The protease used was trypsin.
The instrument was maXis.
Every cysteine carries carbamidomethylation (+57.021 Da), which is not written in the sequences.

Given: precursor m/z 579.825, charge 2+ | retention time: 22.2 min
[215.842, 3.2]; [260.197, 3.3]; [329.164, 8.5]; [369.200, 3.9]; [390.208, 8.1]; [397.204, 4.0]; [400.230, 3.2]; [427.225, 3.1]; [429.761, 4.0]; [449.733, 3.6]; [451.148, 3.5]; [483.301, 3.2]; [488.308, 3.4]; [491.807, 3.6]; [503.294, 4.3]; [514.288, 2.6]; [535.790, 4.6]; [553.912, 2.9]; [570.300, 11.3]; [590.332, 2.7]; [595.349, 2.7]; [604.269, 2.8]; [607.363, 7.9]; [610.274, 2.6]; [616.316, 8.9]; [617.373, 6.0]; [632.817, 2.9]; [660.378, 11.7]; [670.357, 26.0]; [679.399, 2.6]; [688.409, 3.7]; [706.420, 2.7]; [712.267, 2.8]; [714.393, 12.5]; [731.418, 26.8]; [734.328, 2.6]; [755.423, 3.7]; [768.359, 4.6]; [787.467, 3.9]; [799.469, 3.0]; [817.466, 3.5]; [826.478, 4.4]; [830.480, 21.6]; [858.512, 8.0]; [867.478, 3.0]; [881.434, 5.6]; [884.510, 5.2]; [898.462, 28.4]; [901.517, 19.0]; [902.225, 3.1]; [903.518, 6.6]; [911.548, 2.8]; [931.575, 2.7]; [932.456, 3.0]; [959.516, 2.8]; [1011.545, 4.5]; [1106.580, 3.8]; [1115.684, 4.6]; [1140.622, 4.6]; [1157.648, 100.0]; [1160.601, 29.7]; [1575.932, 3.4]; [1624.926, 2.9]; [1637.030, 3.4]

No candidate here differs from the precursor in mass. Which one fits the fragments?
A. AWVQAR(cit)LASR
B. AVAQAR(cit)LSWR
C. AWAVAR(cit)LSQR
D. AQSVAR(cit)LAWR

C; AWAVAR(cit)LSQR.

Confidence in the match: probable, 90%
Labelled peaks:
y3	390.208
y4	503.294
y5	660.378
y6	731.418
y7	830.480
y8	901.517
b3	329.164
y6-NH3	714.393
y8-NH3	884.510
y9-NH3++	535.790